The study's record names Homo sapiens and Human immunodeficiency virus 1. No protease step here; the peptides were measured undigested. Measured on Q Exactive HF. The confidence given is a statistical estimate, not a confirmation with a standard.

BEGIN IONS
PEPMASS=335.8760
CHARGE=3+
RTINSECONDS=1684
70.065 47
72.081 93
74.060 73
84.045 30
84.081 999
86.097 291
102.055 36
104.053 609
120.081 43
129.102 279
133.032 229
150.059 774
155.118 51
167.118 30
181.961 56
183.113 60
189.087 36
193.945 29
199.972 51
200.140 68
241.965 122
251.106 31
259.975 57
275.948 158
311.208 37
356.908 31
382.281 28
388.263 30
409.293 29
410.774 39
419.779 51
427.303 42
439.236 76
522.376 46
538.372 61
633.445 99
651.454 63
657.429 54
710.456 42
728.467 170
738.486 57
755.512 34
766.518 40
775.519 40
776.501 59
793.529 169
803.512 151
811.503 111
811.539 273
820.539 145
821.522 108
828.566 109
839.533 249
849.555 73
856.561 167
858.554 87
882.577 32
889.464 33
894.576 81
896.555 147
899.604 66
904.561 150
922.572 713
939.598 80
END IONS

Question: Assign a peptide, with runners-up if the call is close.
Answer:
* KAKVKISTM | 0.98

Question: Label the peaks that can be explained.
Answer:
150.059,y1
251.106,y2
200.140,b2
427.303,b4
755.512,b7
856.561,b8
183.113,b2-17
311.208,b3-17
409.293,b4-18
538.372,b5-17
651.454,b6-17
738.486,b7-17
839.533,b8-17
419.779,b8-18^2
828.566,a8
72.081,immonium V
74.060,immonium T
84.081,immonium K-17
86.097,immonium L/I
104.053,immonium M

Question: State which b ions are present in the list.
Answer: b2, b4, b7 and b8.

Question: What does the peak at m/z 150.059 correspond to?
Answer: That peak, m/z 150.059, is y1: the last residue (M), charge 1+.